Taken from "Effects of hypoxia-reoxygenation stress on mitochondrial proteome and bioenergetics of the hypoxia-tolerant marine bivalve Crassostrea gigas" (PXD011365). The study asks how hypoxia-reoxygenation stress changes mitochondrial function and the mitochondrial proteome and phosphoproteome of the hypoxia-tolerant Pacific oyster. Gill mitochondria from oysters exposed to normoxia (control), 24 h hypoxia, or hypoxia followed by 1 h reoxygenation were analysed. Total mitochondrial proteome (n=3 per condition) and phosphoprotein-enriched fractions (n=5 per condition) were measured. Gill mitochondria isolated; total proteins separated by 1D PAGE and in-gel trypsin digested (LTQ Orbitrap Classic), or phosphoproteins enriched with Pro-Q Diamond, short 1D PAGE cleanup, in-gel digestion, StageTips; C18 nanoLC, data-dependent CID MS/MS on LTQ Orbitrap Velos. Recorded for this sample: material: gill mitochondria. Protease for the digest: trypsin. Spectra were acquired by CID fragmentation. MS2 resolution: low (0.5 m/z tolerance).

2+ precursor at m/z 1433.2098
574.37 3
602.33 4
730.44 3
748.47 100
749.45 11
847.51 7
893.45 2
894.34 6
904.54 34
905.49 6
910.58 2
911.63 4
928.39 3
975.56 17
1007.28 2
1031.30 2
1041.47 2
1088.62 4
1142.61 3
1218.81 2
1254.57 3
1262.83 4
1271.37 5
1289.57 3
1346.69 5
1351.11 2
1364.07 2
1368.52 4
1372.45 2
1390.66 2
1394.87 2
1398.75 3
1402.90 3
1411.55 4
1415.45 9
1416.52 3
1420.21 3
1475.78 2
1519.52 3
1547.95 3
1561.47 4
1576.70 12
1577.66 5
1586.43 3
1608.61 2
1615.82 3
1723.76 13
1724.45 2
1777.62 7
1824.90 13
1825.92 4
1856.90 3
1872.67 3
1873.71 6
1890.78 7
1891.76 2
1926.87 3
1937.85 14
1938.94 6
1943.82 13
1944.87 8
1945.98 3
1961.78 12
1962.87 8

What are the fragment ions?
y6 748.47, y7 +V 847.51, y8 +G 904.54, y9 +A 975.56, y10 +L 1088.62, y12 +EE 1346.69, y13 +E 1475.78, y14 +T 1576.70, y15 +F 1723.76, y16 +T 1824.90, y17 +L 1937.85, y22 2+ 1262.83, b8 928.39, b9 +L 1041.47, b10 +T 1142.61, b11 +F 1289.57, b12 +T 1390.66, b13 +E 1519.52, b15 +EE 1777.62, b16 +L 1890.78, b17 +A 1961.78, y6-H2O 730.44, b8-H2O 910.58, b16-NH3 1873.71, b17-H2O 1943.82, y6 isotope 749.45, y8 isotope 905.49, y14 isotope 1577.66, y16 isotope 1825.92, b16 isotope 1891.76, y17 isotope 1938.94, b17 isotope 1962.87

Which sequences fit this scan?
NLNEENTILTFTEEELAGVPEDFLK (99%)